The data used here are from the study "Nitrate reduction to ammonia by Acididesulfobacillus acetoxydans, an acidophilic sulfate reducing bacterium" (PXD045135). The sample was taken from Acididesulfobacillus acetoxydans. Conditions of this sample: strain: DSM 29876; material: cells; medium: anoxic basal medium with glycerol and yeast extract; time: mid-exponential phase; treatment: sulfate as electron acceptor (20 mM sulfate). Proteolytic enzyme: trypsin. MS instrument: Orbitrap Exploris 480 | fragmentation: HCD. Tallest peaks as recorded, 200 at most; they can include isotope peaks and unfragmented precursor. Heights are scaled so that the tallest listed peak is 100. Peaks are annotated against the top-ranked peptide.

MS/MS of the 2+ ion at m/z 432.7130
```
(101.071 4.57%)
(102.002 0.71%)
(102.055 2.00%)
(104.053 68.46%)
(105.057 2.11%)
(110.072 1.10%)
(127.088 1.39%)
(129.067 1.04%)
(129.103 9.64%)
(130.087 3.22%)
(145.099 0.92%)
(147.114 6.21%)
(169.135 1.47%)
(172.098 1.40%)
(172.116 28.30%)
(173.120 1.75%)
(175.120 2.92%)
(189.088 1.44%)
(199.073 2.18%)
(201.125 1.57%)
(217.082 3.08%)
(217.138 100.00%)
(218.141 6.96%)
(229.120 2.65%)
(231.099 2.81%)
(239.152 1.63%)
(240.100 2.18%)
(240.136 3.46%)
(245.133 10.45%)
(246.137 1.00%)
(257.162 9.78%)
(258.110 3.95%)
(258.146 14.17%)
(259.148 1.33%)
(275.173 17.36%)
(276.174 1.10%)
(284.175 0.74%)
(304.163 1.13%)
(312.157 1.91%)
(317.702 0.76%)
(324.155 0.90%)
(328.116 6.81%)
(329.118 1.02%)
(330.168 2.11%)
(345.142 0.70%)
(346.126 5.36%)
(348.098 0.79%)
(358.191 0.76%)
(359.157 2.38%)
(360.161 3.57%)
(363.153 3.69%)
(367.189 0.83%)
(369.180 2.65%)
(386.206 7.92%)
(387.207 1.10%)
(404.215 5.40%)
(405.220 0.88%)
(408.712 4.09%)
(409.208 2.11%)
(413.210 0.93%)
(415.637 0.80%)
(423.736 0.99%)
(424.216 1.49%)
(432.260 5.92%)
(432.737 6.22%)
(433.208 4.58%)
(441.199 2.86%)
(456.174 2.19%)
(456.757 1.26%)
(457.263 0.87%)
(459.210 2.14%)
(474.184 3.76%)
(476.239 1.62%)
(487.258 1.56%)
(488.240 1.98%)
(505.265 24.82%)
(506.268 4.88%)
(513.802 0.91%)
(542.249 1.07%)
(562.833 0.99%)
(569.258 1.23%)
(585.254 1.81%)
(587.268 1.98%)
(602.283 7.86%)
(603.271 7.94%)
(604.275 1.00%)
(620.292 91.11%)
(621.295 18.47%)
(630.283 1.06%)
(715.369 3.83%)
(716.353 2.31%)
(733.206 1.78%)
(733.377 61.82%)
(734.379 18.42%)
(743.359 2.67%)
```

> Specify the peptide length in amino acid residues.
7 residues in total.

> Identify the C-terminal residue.
K, lysine.

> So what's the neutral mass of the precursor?
The value is 863.411 Da, the product of (m/z − 1.00728) and 2.

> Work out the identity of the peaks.
m/z 147.114: y1 +K
m/z 275.173: y2 +Q
m/z 404.215: y3 +E
m/z 505.265: y4 +T
m/z 620.292: y5 +D
m/z 733.377: y6 +L
m/z 367.189: y6++
m/z 245.133: b2 +ML
m/z 360.161: b3 +D
m/z 129.103: y1-H2O
m/z 130.087: y1-NH3
m/z 257.162: y2-H2O
m/z 258.146: y2-NH3
m/z 386.206: y3-H2O
m/z 487.258: y4-H2O
m/z 488.240: y4-NH3
m/z 602.283: y5-H2O
m/z 603.271: y5-NH3
m/z 715.369: y6-H2O
m/z 716.353: y6-NH3
m/z 217.138: a2
m/z 189.088: internal-DT-CO
m/z 199.073: internal-DT-H2O
m/z 201.125: internal-LD-CO
m/z 217.082: internal-DT
m/z 229.120: internal-LD
m/z 231.099: internal-TE
m/z 240.100: internal-EQ-H2O
m/z 258.110: internal-EQ
m/z 312.157: internal-LDT-H2O
m/z 328.116: internal-DTE-H2O
m/z 330.168: internal-LDT
m/z 346.126: internal-DTE
m/z 359.157: internal-TEQ
m/z 459.210: internal-LDTE
m/z 474.184: internal-DTEQ
m/z 101.071: imm(Q)
m/z 102.055: imm(E)
m/z 104.053: imm(M)
m/z 105.057: imm(M) isotope
m/z 218.141: a2 isotope
m/z 246.137: b2 isotope
m/z 259.148: y2-NH3 isotope
m/z 276.174: y2 isotope
m/z 329.118: internal-DTE-H2O isotope
m/z 387.207: y3-H2O isotope
m/z 405.220: y3 isotope
m/z 506.268: y4 isotope
m/z 604.275: y5-NH3 isotope
m/z 621.295: y5 isotope
m/z 734.379: y6 isotope

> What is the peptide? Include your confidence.
#1 MLDTEQK [99%]

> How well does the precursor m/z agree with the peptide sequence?
Calc. m/z 432.7102, error +6.4 ppm.

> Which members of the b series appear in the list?
b2 and b3.

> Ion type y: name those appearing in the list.
y1, y2, y3, y4, y5 and y6.